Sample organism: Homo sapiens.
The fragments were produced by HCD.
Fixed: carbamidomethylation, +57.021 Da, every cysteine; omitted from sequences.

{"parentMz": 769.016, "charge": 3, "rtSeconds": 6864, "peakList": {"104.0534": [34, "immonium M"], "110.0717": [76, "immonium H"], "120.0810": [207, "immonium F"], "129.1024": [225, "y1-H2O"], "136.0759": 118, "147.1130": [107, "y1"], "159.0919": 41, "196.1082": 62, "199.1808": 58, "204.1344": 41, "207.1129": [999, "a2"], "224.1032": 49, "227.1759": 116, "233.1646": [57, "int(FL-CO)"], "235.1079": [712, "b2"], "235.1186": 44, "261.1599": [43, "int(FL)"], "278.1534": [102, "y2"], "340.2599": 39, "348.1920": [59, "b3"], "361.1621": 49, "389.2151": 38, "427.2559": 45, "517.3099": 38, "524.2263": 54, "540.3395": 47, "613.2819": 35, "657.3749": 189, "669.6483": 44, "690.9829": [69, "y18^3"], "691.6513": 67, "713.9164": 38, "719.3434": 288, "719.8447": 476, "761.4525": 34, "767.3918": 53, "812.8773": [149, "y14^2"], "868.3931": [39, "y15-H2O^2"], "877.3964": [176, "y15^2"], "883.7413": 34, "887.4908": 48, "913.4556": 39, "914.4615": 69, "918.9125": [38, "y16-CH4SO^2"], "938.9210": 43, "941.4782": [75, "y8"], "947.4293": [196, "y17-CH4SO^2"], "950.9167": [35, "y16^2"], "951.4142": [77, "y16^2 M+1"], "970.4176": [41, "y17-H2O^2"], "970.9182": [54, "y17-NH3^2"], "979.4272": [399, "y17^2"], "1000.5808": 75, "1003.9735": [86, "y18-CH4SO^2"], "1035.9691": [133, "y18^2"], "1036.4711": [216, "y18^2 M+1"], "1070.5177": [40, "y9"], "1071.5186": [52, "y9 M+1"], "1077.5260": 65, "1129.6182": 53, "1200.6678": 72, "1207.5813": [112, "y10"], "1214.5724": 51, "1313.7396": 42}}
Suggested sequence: SFLGM(+15.99)ESCGIHETTFNSIMK
Confidence in the match: almost certain, 99%
Modifications: oxidation on M5 | Explained intensity: 63% | Observed mass: 2304.026 Da | Order not fixed by the main ion series: S1-F2, S7-I10, T13-I18